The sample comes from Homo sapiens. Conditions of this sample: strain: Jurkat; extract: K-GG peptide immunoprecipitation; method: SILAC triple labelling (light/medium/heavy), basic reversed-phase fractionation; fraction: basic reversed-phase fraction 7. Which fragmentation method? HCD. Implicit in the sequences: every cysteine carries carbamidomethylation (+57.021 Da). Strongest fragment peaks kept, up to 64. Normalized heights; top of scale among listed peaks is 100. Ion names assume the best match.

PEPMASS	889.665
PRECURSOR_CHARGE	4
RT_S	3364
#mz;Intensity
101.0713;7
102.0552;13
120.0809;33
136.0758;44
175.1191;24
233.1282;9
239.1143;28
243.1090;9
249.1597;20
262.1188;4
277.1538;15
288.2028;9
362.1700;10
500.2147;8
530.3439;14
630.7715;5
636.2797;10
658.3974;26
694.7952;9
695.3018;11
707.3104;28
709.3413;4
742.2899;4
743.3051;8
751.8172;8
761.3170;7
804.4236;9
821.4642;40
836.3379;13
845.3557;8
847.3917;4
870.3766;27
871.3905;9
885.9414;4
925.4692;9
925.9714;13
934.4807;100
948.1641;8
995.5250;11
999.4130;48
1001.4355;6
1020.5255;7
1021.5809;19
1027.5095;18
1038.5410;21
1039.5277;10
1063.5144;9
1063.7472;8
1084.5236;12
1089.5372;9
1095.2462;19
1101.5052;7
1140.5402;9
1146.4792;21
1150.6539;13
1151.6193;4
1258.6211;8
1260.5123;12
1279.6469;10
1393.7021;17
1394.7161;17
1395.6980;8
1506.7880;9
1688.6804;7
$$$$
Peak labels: y15++ at 934.4807; b9+ at 999.4130; Imm-Y at 136.0758; Imm-F at 120.0809; b7+ at 707.3104; b2+ at 239.1143; b8+ at 870.3766; b10+ at 1146.4792; int(LY-CO) at 249.1597; y17++ at 1027.5095; int(LY) at 277.1538; Imm-E at 102.0552; b15-NH3++ at 836.3379; y9+ at 1150.6539; y15-NH3++ at 925.9714; b11+ at 1260.5123; b12++ iso1 at 695.3018; int(PYT) at 362.1700; b6+ at 636.2797; y12+ at 1506.7880; b12++ at 694.7952; y13++ at 804.4236; int(NQ) at 243.1090; y2+ at 288.2028; b13-NH3++ at 743.3051; b13++ at 751.8172; b9++ at 500.2147; b15+ at 1688.6804; Imm-Q at 101.0713; b11++ at 630.7715; int(FN) at 262.1188
Putative peptide: THPGDQAYEFNQNGEPYTLNEESLYQ(+0.98)KIRI [80%]; or THPGDQAYEFNQNGEPYTLN(+0.98)EESLYQKIRI [10%]
Source protein: Zinc finger protein 12 (ZNF12, P17014)
Location: 183-212